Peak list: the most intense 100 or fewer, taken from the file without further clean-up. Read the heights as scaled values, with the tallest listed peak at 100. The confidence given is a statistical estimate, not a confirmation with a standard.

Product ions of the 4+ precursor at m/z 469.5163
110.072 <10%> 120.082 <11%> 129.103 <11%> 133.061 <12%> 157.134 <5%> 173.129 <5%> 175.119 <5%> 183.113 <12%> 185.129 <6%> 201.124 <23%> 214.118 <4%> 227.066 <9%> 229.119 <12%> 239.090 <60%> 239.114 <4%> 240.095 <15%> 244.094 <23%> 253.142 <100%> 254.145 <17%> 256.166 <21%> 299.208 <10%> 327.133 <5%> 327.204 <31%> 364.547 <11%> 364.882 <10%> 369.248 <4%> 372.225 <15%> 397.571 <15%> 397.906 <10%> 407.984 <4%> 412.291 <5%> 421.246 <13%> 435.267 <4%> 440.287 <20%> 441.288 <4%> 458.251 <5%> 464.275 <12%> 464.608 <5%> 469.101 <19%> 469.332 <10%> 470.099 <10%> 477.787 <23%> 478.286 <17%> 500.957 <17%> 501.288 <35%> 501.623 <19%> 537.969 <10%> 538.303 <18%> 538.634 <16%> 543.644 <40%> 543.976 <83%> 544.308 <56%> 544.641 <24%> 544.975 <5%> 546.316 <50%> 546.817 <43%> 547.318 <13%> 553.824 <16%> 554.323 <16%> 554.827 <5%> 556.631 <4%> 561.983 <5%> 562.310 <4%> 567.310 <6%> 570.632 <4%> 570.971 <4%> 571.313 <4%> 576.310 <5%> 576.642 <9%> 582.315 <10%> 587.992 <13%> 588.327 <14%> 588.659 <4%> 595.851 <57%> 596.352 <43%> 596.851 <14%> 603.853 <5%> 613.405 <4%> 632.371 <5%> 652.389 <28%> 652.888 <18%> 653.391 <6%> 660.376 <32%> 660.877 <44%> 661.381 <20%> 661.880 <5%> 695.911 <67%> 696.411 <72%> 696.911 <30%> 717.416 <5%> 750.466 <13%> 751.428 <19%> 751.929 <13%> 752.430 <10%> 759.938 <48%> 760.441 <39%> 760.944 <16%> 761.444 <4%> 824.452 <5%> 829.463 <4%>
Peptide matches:
- LDQQSIVHIVQRPWR	firm
Modified residues: none | Theoretical neutral mass: 1874.0275 Da | Error: +4.6 ppm | Protein match: E3 ubiquitin-protein ligase parkin (PRKN, O60260) | Taxon: Homo sapiens | Measured neutral mass: 1874.036 Da
Assignments: 175.119 y1, 458.251 y3, 421.246 y6++, 477.787 y7++, 546.316 y8++, 364.547 y8+++, 595.851 y9++, 397.571 y9+++, 652.389 y10++, 435.267 y10+++, 695.911 y11++, 464.275 y11+++, 759.938 y12++, 587.992 y14+++, 229.119 b2, 824.452 y6-NH3, 751.428 y12-NH3++, 201.124 a2, 110.072 immonium H, 364.882 y8+++ isotope, 397.906 y9+++ isotope, 464.608 y11+++ isotope, 478.286 y7++ isotope, 546.817 y8++ isotope, 547.318 y8++ 2nd isotope, 588.327 y14+++ isotope, 588.659 y14+++ 2nd isotope, 596.352 y9++ isotope, 596.851 y9++ 2nd isotope, 652.888 y10++ isotope, 653.391 y10++ 2nd isotope, 696.411 y11++ isotope, 696.911 y11++ 2nd isotope, 751.929 y12-NH3++ isotope, 752.430 y12-NH3++ 2nd isotope, 760.441 y12++ isotope, 760.944 y12++ 2nd isotope, 761.444 y12++ 3rd isotope

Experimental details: The sample material stems from Homo sapiens. Fragmented using HCD.